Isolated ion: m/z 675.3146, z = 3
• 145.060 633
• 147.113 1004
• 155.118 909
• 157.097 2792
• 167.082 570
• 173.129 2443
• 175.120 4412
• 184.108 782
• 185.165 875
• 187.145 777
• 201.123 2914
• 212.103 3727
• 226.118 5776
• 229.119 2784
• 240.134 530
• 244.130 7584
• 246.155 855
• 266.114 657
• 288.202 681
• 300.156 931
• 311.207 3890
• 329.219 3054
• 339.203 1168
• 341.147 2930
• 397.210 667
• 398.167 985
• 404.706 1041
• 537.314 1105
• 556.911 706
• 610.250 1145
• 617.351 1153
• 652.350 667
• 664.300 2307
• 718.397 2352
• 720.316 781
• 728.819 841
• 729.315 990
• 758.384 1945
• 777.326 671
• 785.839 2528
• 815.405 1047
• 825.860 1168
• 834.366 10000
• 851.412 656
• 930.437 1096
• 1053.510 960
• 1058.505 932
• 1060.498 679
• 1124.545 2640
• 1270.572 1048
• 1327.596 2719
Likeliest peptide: VGSIPNEGPDQDYDKYAR (almost certain, 99%)
Modifications: none | Chemical formula: C87H130N24O32 | Monoisotopic mass: 2022.9283 Da | Mass error: -3.1 ppm | Matched intensity: 70% | Bonds covered: 15 of 17 | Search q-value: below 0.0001 | Species: Paracoccus denitrificans
Peak labels: 145.060 internal GS | 157.097 b2 | 173.129 internal SI-CO | 175.120 y1 | 184.108 internal PN-CO | 201.123 internal SI | 212.103 internal PN | 226.118 b3-H2O | 244.130 b3 | 246.155 y2 | 339.203 b4-H2O | 341.147 internal PNE | 398.167 internal PNEG | 537.314 y4 | 610.250 internal PNEGPD | 652.350 y5 | 664.300 y11++ | 720.316 y12-NH3++ | 728.819 y12++ | 729.315 y12++ isotope | 777.326 y13-NH3++ | 785.839 y13++ | 815.405 y6 | 825.860 y14-NH3++ | 834.366 y14++ | 851.412 b9 | 930.437 y7 | 1058.505 y8 | 1270.572 y10 | 1327.596 y11

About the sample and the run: The sample originates from Paracoccus denitrificans PD1222. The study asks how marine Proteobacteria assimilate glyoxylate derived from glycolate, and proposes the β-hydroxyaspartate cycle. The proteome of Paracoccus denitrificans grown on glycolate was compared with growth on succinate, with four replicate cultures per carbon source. Sample conditions: strain: PD1222; material: cells; time: mid-exponential phase; extract: SDS lysate, tryptic peptides (SP3). Cleavage enzyme: trypsin. Instrument: Q Exactive.